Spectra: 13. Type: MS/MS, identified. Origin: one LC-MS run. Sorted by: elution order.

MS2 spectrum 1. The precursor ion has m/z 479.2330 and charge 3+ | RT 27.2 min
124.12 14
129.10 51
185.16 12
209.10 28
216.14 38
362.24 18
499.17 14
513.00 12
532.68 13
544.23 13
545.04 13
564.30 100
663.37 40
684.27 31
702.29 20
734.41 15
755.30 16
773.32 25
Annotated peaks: 362.24 (y3) | 564.30 (y5) | 663.37 (y6) | 734.41 (y7) | 209.10 (b2) | 702.29 (b7) | 773.32 (b8) | 129.10 (y1-H2O) | 684.27 (b7-H2O) | 755.30 (b8-H2O) | 216.14 (int SK)
Best candidate: AHYGDGTAVSDSKK
Match confidence: 0.90

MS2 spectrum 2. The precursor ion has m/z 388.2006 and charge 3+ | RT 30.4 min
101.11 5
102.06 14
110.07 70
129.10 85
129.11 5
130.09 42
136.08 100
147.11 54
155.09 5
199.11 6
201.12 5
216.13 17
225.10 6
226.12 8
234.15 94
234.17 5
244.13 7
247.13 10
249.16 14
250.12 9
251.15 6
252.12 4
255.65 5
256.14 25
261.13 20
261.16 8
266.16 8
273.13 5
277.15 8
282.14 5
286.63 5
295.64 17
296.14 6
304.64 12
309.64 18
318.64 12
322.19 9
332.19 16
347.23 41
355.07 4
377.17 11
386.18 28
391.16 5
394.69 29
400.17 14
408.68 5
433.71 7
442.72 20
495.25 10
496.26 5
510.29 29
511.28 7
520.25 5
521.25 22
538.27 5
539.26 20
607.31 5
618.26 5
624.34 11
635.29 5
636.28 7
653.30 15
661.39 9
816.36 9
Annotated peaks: 147.11 (y1) | 234.15 (y2) | 347.23 (y3) | 510.29 (y4) | 624.34 (y5) | 266.16 (b2) | 539.26 (b5) | 653.30 (b6) | 816.36 (b7) | 408.68 (b7++) | 129.10 (y1-H2O) | 130.09 (y1-NH3) | 216.13 (y2-H2O) | 607.31 (y5-NH3) | 521.25 (b5-H2O) | 261.13 (b5-H2O++) | 635.29 (b6-H2O) | 636.28 (b6-NH3) | 318.64 (b6-NH3++) | 400.17 (b7-NH3++) | 201.12 (int LS) | 244.13 (int KD) | 249.16 (int YL-CO) | 277.15 (int YL) | 101.11 (K immonium) | 110.07 (H immonium) | 136.08 (Y immonium)
Best candidate: HKDGTNYLSK
Match confidence: 0.99

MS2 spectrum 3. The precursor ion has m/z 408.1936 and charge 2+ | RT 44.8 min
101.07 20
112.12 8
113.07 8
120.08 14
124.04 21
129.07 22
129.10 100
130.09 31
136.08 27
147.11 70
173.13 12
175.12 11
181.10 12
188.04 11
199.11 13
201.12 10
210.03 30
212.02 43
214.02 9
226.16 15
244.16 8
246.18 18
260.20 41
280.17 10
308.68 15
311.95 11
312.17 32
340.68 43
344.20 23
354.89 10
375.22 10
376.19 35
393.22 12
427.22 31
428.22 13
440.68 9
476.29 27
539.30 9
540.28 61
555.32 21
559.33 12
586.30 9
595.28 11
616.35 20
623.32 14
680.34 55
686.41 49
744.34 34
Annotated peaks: 147.11 (y1) | 246.18 (y2) | 393.22 (y3) | 540.28 (y4) | 744.34 (y6) | 129.07 (b2) | 129.10 (y1-H2O) | 130.09 (y1-NH3) | 376.19 (y3-NH3) | 476.29 (y4-CH4SO) | 623.32 (y5-CH4SO) | 680.34 (y6-CH4SO) | 101.07 (a2) | 120.08 (F immonium)
Best candidate: AGM[Oxidation]FM[Oxidation]VK
Match confidence: 0.99

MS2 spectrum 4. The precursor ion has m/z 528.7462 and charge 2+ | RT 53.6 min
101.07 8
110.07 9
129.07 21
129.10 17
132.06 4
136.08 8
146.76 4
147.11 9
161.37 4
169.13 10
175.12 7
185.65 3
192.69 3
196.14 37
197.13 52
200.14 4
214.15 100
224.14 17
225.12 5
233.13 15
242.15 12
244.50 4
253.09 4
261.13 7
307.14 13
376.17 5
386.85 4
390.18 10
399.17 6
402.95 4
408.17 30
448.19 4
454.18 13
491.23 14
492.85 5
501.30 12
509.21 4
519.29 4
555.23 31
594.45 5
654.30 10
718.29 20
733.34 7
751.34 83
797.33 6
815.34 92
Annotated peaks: 147.11 (y1) | 307.14 (y2) | 454.18 (y3) | 555.23 (y4) | 718.29 (y5) | 815.34 (y6) | 408.17 (y6++) | 242.15 (b2) | 129.10 (y1-H2O) | 390.18 (y3-CH4SO) | 491.23 (y4-CH4SO) | 654.30 (y5-CH4SO) | 751.34 (y6-CH4SO) | 797.33 (y6-H2O) | 376.17 (y6-CH4SO++) | 399.17 (y6-H2O++) | 224.14 (b2-H2O) | 225.12 (b2-NH3) | 101.07 (a1) | 214.15 (a2) | 233.13 (int PY-CO) | 261.13 (int PY) | 509.21 (int PYTM[Oxidation]) | 136.08 (Y immonium)
Best candidate: QIPYTM[Oxidation]C[Carbamidomethyl]K
Match confidence: 0.99

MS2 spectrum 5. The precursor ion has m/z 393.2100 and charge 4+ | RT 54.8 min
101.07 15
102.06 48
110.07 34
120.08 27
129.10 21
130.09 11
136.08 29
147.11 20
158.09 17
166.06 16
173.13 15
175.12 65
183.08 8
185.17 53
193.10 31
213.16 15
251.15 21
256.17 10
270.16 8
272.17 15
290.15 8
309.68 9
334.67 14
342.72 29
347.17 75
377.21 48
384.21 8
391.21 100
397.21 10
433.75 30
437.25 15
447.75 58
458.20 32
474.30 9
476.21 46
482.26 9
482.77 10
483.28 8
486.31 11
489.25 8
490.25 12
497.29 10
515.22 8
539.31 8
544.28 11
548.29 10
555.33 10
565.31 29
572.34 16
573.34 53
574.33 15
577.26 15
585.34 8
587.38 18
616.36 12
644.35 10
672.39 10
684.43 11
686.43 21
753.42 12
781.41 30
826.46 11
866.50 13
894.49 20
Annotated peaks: 175.12 (y1) | 290.15 (y2) | 347.17 (y3) | 476.21 (y4) | 577.26 (y5) | 251.15 (b2) | 309.68 (b5++) | 781.41 (b6) | 391.21 (b6++) | 894.49 (b7) | 447.75 (b7++) | 497.29 (b8++) | 158.09 (y1-NH3) | 458.20 (y4-H2O) | 753.42 (a6) | 866.50 (a7) | 185.17 (int LV-CO) | 213.16 (int LV) | 102.06 (E immonium) | 110.07 (H immonium) | 136.08 (Y immonium)
Best candidate: IHNRPYLVTEGDR
Match confidence: 0.99

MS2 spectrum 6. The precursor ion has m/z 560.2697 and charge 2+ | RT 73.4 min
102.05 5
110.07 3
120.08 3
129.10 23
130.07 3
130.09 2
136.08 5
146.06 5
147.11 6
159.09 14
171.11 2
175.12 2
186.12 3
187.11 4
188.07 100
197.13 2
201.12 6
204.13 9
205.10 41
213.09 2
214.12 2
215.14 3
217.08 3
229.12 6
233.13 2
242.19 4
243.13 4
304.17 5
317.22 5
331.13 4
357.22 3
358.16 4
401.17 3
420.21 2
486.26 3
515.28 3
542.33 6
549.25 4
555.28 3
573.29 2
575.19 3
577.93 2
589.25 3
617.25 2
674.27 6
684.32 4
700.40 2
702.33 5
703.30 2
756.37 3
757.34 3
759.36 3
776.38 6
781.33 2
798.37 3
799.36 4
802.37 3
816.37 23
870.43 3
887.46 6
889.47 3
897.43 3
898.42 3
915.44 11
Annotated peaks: 205.10 (y1) | 304.17 (y2) | 242.19 (b2) | 357.22 (b3) | 486.26 (b4) | 573.29 (b5) | 702.33 (b6) | 816.37 (b7) | 915.44 (b8) | 617.25 (y5-NH3) | 555.28 (b5-H2O) | 684.32 (b6-H2O) | 798.37 (b7-H2O) | 799.36 (b7-NH3) | 897.43 (b8-H2O) | 898.42 (b8-NH3) | 331.13 (int SEN) | 102.05 (E immonium) | 159.09 (W immonium)
Best candidate: LKDESENVW
Match confidence: 0.98

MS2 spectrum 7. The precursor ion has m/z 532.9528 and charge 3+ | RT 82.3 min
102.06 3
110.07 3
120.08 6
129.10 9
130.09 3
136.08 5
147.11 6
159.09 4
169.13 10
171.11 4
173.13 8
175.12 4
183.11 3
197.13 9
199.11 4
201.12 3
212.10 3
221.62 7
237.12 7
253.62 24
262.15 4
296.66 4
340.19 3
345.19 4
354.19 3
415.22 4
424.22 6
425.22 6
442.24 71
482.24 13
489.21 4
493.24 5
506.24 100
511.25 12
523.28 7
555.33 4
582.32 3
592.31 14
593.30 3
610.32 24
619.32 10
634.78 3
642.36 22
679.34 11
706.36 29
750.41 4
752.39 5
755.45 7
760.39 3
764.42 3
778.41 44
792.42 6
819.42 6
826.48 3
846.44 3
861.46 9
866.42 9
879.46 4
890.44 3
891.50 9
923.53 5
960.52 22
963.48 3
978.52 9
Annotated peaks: 175.12 (y1) | 262.15 (y2) | 506.24 (y4) | 253.62 (y4++) | 619.32 (y5) | 706.36 (y6) | 197.13 (b2) | 523.28 (b5) | 610.32 (b6) | 778.41 (b8) | 891.50 (b9) | 978.52 (b10) | 345.19 (y3-CH4SO) | 442.24 (y4-CH4SO) | 489.21 (y4-NH3) | 221.62 (y4-CH4SO++) | 555.33 (y5-CH4SO) | 642.36 (y6-CH4SO) | 755.45 (y7-CH4SO) | 826.48 (y8-CH4SO) | 923.53 (y9-CH4SO) | 592.31 (b6-H2O) | 593.30 (b6-NH3) | 760.39 (b8-H2O) | 960.52 (b10-H2O) | 169.13 (a2) | 171.11 (int PT-CO) | 173.13 (int LS-CO) | 183.11 (int LS-H2O) | 199.11 (int PT) | 201.12 (int LS) | 424.22 (int PPTQ) | 511.25 (int PPTQS)
Best candidate: VPPTQSPALSIPM[Oxidation]SR
Match confidence: 0.98

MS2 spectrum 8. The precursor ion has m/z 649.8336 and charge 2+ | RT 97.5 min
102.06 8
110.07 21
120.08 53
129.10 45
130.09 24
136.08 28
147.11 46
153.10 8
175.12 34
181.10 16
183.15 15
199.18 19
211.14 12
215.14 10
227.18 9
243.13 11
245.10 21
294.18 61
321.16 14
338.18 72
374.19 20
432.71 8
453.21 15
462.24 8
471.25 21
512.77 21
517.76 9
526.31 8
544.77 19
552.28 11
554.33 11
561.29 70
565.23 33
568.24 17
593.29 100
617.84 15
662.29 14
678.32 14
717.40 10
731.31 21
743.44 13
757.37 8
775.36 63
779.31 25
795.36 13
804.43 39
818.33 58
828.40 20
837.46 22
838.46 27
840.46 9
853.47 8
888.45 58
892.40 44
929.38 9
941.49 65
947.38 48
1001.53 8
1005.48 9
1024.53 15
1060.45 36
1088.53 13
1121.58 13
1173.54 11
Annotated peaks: 147.11 (y1) | 294.18 (y2) | 554.33 (y4) | 717.40 (y5) | 804.43 (y6) | 941.49 (y7) | 471.25 (y7++) | 1088.53 (y8) | 544.77 (y8++) | 593.29 (y9++) | 211.14 (b2) | 892.40 (b7) | 1005.48 (b8) | 129.10 (y1-H2O) | 130.09 (y1-NH3) | 462.24 (y7-H2O++) | 1024.53 (y8-CH4SO) | 512.77 (y8-CH4SO++) | 1121.58 (y9-CH4SO) | 561.29 (y9-CH4SO++) | 828.40 (b7-CH4SO) | 183.15 (a2) | 617.84 (p-CH4SO++) | 110.07 (H immonium) | 120.08 (F immonium) | 136.08 (Y immonium)
Best candidate: IPM[Oxidation]HSYFIFK
Match confidence: 0.99

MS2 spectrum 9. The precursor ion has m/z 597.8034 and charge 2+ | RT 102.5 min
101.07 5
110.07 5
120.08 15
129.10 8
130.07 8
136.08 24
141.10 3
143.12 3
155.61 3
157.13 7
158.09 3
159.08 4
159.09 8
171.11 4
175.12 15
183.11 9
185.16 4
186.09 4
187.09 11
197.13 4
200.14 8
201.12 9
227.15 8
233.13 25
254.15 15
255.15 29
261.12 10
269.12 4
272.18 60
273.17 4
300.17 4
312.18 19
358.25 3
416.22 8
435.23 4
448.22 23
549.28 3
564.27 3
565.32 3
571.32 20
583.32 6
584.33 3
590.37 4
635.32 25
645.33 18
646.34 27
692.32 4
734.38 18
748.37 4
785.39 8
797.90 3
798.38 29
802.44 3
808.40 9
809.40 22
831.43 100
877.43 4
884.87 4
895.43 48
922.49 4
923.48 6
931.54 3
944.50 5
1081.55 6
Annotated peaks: 175.12 (y1) | 435.23 (y3) | 564.27 (y4) | 635.32 (y5) | 798.38 (y6) | 895.43 (y7) | 448.22 (y7++) | 300.17 (b2) | 158.09 (y1-NH3) | 571.32 (y5-CH4SO) | 734.38 (y6-CH4SO) | 831.43 (y7-CH4SO) | 416.22 (y7-CH4SO++) | 272.18 (a2) | 136.08 (Y immonium) | 159.09 (W immonium)
Best candidate: WIPYAELM[Oxidation]R
Match confidence: 0.99

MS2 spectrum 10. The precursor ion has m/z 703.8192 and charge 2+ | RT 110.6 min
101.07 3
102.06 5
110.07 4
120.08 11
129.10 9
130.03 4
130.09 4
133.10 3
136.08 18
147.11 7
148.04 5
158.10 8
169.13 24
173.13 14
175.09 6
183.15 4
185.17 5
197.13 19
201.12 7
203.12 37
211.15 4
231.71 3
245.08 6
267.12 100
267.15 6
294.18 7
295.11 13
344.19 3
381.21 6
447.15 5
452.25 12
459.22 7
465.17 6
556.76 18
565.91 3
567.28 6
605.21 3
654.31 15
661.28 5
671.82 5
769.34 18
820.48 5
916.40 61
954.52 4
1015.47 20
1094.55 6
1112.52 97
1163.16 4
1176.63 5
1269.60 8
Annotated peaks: 147.11 (y1) | 294.18 (y2) | 381.21 (y3) | 452.25 (y4) | 567.28 (y5) | 654.31 (y6) | 769.34 (y7) | 916.40 (y8) | 1015.47 (y9) | 1112.52 (y10) | 556.76 (y10++) | 295.11 (b2) | 129.10 (y1-H2O) | 130.09 (y1-NH3) | 267.12 (a2) | 671.82 (p-CH4SO++) | 169.13 (int PV-CO) | 197.13 (int PV) | 459.22 (int PVFD) | 120.08 (F immonium)
Best candidate: M[Oxidation]FPVFDSDASFK
Match confidence: 0.99

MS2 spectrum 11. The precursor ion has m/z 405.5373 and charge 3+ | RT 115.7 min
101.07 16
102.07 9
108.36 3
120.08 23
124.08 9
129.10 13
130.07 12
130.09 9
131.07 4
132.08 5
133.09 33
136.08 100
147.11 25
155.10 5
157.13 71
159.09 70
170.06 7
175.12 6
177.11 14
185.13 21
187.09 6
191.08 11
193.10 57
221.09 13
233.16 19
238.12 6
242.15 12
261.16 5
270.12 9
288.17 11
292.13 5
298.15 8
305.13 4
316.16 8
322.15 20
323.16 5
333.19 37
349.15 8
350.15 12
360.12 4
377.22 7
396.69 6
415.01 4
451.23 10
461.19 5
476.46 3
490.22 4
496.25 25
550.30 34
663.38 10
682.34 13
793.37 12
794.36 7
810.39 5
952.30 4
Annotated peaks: 147.11 (y1) | 333.19 (y2) | 496.25 (y3) | 682.34 (y4) | 810.39 (y5) | 185.13 (b2) | 242.15 (b3) | 129.10 (y1-H2O) | 130.09 (y1-NH3) | 316.16 (y2-NH3) | 793.37 (y5-NH3) | 157.13 (a2) | 193.10 (int GY-CO) | 221.09 (int GY) | 292.13 (int YQ) | 322.15 (int WY-CO) | 349.15 (int GYQ) | 350.15 (int WY) | 101.07 (Q immonium) | 136.08 (Y immonium) | 159.09 (W immonium)
Best candidate: AIGYQWYWK
Match confidence: 0.99

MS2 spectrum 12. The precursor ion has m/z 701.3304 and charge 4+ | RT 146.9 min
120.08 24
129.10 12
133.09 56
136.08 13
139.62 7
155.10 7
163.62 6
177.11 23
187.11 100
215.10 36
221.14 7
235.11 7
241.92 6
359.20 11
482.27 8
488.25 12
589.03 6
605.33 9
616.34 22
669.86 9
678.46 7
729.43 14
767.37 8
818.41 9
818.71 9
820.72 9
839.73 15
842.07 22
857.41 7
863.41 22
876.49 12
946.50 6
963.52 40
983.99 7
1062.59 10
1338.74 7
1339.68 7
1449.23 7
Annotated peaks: 359.20 (y3) | 488.25 (y4) | 616.34 (y5) | 729.43 (y6) | 876.49 (y7) | 963.52 (y8) | 482.27 (y8++) | 1062.59 (y9) | 605.33 (y10++) | 669.86 (y11++) | 767.37 (y19+++) | 820.72 (y20+++) | 839.73 (y21+++) | 863.41 (y22+++) | 215.10 (b2) | 946.50 (y8-NH3) | 983.99 (y16-H2O++) | 187.11 (a2) | 235.11 (int SF) | 120.08 (F immonium)
Best candidate: DVAGC[Carbamidomethyl]DEAKEEIM[Oxidation]EFVSFLKEPSR
Match confidence: 0.99

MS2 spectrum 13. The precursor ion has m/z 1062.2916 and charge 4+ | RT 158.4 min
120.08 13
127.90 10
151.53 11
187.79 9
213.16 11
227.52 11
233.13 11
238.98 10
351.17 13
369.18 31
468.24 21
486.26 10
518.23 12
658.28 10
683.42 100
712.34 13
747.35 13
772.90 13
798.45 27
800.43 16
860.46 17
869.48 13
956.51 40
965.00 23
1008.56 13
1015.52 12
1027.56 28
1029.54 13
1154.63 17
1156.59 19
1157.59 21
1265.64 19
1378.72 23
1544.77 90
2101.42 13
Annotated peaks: 683.42 (y6) | 798.45 (y7) | 869.48 (y8) | 956.51 (y9) | 1027.56 (y10) | 1156.59 (y11) | 1544.77 (y14) | 772.90 (y14++) | 1015.52 (y19++) | 213.16 (b2) | 1154.63 (b10) | 486.26 (int PSTTV) | 120.08 (F immonium) | 1157.59 (y11 iso1)
Best candidate: IVLNENPLNFFAQVEQAAFAPSTTVPYQEASADPVLQAR
Match confidence: 0.90

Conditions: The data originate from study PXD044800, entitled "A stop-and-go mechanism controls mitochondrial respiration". Organism of origin: Saccharomyces cerevisiae. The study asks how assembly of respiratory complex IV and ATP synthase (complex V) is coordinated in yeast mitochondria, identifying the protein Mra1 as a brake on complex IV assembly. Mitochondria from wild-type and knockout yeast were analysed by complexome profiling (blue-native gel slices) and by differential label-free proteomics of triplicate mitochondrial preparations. Experimental condition: material: mitochondria. The digesting enzyme was trypsin. Tandem mass spectra were obtained on Orbitrap Exploris 480.